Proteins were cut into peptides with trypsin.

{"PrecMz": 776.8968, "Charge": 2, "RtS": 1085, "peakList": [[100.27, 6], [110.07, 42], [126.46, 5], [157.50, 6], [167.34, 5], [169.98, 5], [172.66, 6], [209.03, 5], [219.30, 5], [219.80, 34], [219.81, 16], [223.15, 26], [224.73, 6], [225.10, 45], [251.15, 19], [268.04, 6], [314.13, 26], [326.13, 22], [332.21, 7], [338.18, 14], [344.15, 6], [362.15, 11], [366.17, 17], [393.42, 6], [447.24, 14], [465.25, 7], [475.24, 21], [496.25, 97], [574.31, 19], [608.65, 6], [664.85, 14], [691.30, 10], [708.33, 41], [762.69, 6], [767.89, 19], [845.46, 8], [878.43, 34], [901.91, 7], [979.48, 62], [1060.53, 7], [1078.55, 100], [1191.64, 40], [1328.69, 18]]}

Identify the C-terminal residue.
Arginine (R).

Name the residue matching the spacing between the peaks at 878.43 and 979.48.
The interval measures 101.05 and matches threonine (T), residue mass 101.05.

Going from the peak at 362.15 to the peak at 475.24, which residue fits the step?
The gap is 113.09, which matches leucine or isoleucine (L/I), residue mass 113.08.

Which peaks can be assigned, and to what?
496.25 [y4], 708.33 [y6 +PD], 878.43 [y8 +GL], 979.48 [y9 +T], 1078.55 [y10 +V], 1191.64 [y11 +I], 1328.69 [y12 +H], 664.85 [y12++], 225.10 [b2 +HS], 362.15 [b3 +H], 475.24 [b4 +I], 574.31 [b5 +V], 845.46 [b8 +TGL], 691.30 [y6-NH3], 1060.53 [y10-H2O], 344.15 [b3-H2O], 447.24 [a4], 767.89 [precursor-H2O++], 223.15 [HI-CO internal], 251.15 [HI internal], 314.13 [PDT internal], 338.18 [SHI internal], 110.07 [imm(H)]

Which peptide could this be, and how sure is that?
1. HSHIVTGLPDTYGR (confidence 99%)

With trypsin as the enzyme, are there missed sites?
None were missed.

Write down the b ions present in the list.
b2, b3, b4, b5 and b8.

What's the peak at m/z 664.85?
The peak at m/z 664.85 comes from y12++, that is, the last 12 residues (HIVTGLPDTYGR), charge 2+.

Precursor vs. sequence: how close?
Theory gives m/z 776.8970; the error is then -0.2 ppm.